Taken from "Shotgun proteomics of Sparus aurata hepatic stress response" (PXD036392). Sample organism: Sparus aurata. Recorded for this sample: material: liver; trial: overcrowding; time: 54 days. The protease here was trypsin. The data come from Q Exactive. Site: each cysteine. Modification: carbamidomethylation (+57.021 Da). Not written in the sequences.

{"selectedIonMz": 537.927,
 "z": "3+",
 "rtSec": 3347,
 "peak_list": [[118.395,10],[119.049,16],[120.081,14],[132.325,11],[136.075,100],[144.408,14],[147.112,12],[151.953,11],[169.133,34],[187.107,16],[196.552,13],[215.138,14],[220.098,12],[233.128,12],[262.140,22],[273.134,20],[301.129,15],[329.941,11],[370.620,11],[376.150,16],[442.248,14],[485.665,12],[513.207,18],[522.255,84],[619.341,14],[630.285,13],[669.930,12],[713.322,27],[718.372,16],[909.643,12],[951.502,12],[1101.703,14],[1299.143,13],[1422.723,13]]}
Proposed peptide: HYETVTYPVPYDK
ID confidence: confident, 99%
Formula: C76H106N16O23
Theoretical neutral mass: 1610.7617 Da
Intensity explained: 52%
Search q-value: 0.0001
Protein match: glucuronosyltransferase (LOC115573261, A0A671YTP2)
Protein positions: 73-85
Organism: Sparus aurata
Measured neutral mass: 1610.759 Da
Stretches of unproven order: H1-Y2, E3-V5, T6-Y7, P8-V9, P10-Y11
Assigned peaks: {"136.075": "immonium Y", "522.255": "y4+", "713.322": "b6-H2O+", "262.140": "y2+", "273.134": "a2+", "513.207": "b4-H2O+", "376.150": "internal-PYD", "718.372": "y6+", "301.129": "b2+", "630.285": "b5+", "147.112": "y1+"}